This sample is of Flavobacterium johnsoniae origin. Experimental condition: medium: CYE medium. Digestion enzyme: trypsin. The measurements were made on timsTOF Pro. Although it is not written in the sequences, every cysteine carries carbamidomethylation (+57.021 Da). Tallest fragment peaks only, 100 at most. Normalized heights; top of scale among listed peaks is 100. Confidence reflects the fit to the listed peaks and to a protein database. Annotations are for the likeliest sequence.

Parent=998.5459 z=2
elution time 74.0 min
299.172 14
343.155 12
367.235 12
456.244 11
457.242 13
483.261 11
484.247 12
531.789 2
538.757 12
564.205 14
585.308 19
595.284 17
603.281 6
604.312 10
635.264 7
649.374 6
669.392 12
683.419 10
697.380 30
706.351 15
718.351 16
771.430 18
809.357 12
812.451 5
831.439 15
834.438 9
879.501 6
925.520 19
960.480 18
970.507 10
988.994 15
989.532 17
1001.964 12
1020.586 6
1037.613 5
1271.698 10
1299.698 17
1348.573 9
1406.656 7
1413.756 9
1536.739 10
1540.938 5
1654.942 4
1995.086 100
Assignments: 697.380 b6 | 585.308 y10-NH3++ | 989.532 precursor-H2O++ | 1299.698 y11 | 718.351 y6 | 831.439 y7 | 669.392 a6 | 343.155 b3 | 456.244 b4 | 604.312 y5 | 1020.586 b9-NH3 | 1037.613 b9
Top hit: VNELQILNLQLNSNQQK 90%
Chemical formula: C85H146N26O29
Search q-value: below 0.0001
Observed mass: 1995.077 Da